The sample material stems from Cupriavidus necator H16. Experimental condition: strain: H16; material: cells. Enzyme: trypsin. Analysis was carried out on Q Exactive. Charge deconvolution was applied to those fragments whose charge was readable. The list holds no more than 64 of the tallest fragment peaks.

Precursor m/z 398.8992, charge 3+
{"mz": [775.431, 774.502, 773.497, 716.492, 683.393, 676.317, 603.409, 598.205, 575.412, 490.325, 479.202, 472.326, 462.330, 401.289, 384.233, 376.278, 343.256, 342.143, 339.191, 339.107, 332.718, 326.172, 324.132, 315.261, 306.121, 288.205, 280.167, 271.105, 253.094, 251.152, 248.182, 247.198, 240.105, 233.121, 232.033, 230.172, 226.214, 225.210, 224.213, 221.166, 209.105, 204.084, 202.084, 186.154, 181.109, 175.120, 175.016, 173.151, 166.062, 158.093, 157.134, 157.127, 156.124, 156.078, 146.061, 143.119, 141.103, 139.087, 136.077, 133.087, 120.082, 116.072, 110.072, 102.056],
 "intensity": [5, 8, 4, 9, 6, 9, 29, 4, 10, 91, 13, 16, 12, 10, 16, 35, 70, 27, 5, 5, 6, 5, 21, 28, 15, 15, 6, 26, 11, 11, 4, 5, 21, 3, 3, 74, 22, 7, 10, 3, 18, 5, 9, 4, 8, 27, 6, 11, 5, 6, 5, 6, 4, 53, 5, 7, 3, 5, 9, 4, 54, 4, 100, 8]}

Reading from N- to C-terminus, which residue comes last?
Histidine, H.

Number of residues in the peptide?
The peptide has 8 residues.

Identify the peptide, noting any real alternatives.
(tmt)-IFILHADH
Estimated confidence: near certain
Other contenders: n/a

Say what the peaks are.
y1 156.078 | y2 271.105 | y3 342.143 | y4 479.202 | y4++ 240.105 | b1 343.256 | b2 490.325 | b3 603.409 | b4 716.492 | y2-H2O 253.094 | y3-H2O 324.132 | a1 315.261 | a2 462.330 | a3 575.412 | int HA-CO 181.109 | int HA 209.105 | int LH 251.152 | imm(H) 110.072 | imm(F) 120.082 | tag ion 230.172

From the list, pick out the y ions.
y1, y2, y3 and y4.